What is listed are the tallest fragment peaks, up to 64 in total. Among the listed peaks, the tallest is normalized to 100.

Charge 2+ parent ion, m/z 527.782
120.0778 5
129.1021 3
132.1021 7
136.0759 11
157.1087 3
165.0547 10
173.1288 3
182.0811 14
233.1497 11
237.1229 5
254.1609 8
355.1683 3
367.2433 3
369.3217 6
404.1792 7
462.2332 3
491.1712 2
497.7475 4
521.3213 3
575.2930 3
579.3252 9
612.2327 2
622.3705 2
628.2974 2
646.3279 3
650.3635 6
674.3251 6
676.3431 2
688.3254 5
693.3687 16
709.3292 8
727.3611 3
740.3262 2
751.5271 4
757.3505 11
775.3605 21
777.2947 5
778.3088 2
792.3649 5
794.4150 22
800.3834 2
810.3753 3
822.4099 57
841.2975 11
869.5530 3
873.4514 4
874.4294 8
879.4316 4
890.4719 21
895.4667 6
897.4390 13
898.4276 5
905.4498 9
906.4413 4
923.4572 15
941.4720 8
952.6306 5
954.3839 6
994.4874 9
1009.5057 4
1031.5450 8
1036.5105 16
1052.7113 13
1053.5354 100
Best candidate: LPRPDNETL
Probability correct: 0.99
Also possible: none
Molecular formula: C45H75N13O16 | Calculated mass: 1053.5455 Da | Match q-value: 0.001 | Protein's organism: Homo sapiens | Order not shown by the fragments: P2-R3, P4-D5
Interpreted peaks: y1 +L = 132.1021; y2 +T = 233.1497; y8 = 941.4720; b3 +LPR = 367.2433; b5 +PD = 579.3252; b6 +N = 693.3687; b7 +E = 822.4099; b8 +T = 923.4572; b8++ = 462.2332; b6-NH3 = 676.3431; b8-H2O = 905.4498; a7 = 794.4150; a8 = 895.4667; int PRPDNE = 709.3292

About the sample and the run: This sample is of Homo sapiens origin. Sample conditions: strain: C1R.B*35:01; material: B-lymphoblastoid cells; genotype: transfected with HLA-B*35:01; treatment: uninfected; extract: HLA class I peptides immunopurified with W6/32 antibody; fraction: pool 3. No digest: the peptides were measured without adding a protease. Tandem mass spectra were obtained on Q Exactive.